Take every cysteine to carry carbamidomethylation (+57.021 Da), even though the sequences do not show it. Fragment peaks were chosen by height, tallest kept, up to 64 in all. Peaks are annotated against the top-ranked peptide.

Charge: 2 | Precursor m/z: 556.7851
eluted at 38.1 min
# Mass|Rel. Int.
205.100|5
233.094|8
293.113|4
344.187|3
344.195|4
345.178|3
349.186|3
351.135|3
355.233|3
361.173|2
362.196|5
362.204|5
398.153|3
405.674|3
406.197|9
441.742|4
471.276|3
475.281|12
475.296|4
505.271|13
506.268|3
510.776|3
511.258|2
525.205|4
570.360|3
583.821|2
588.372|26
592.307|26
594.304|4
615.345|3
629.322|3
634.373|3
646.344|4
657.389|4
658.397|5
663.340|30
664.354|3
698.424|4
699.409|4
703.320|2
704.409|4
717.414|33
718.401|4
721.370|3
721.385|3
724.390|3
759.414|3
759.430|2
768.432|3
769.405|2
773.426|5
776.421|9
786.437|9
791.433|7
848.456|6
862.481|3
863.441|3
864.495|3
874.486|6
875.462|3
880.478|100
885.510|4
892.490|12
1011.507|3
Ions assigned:
* 205.100 = a2
* 233.094 = b2
* 293.113 = int(YE)
* 344.195 = y3-H2O
* 345.178 = y3-NH3
* 355.233 = int(ILQ)
* 362.204 = y3
* 406.197 = int(YEI)
* 475.281 = y4
* 506.268 = y8²⁺
* 525.205 = b4
* 570.360 = y5-H2O
* 588.372 = y5
* 699.409 = y6-H2O
* 717.414 = y6
* 862.481 = y7-H2O
* 863.441 = y7-NH3
* 880.478 = y7
* 1011.507 = y8
Candidates, best first:
1. TMYEILQSK - 0.99
Formula: C49H81N11O16S; Calculated mass: 1111.5583 Da; Precursor mass error: -2.4 ppm; Explained intensity: 50%; Cleavages seen: 6 of 8; Stretches of unproven order: Q7-K9

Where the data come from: Biological source: Candidatus Lokiarchaeum ossiferum. Protease: trypsin. The mass spectrometer was timsTOF HT.